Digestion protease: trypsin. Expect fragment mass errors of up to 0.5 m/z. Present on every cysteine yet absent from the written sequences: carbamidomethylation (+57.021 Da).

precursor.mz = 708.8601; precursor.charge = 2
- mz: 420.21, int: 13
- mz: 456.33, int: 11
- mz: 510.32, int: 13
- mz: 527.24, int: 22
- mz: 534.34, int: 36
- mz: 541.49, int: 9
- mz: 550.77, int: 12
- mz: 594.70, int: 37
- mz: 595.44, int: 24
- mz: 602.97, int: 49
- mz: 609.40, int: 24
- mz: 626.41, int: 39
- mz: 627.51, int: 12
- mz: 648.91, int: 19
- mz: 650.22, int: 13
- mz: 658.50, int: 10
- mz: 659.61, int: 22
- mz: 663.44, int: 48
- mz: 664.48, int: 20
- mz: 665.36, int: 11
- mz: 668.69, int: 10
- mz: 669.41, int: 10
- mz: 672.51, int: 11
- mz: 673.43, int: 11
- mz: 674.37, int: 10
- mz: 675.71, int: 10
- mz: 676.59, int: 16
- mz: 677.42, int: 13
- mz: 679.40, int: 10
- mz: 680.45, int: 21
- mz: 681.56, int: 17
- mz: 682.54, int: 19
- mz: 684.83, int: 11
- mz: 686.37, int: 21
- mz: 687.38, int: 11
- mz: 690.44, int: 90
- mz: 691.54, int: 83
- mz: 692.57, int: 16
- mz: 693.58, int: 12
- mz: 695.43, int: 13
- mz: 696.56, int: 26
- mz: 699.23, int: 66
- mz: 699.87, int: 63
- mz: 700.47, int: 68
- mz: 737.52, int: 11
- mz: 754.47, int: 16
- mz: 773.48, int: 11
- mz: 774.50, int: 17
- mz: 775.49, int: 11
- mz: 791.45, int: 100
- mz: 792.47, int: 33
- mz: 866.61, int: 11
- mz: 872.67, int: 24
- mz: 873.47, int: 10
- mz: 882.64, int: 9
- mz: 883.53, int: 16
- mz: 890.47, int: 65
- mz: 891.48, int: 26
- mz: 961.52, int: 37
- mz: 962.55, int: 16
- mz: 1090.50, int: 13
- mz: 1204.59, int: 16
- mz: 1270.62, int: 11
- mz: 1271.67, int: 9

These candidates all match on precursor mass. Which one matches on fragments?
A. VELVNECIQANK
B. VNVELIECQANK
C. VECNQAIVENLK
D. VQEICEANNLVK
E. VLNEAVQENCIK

E. The counts of b and y ions that match are 4 for A, 3 for B, 3 for C, 4 for D and 16 for E.

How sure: almost certain, 99%
Labelled peaks: 420.21 = y3, 456.33 = b4, 510.32 = b5-NH3, 527.24 = b5, 534.34 = y4, 602.97 = y10 2+, 609.40 = b6-NH3, 626.41 = b6, 627.51 = b6 13C, 659.61 = y11 2+, 663.44 = y5, 664.48 = y5 13C, 699.87 = p-H2O 2+, 737.52 = b7-NH3, 754.47 = b7, 791.45 = y6, 792.47 = y6 13C, 883.53 = b8, 890.47 = y7, 891.48 = y7 13C, 961.52 = y8, 962.55 = y8 13C, 1090.50 = y9, 1204.59 = y10, 1270.62 = b11, 1271.67 = b11 13C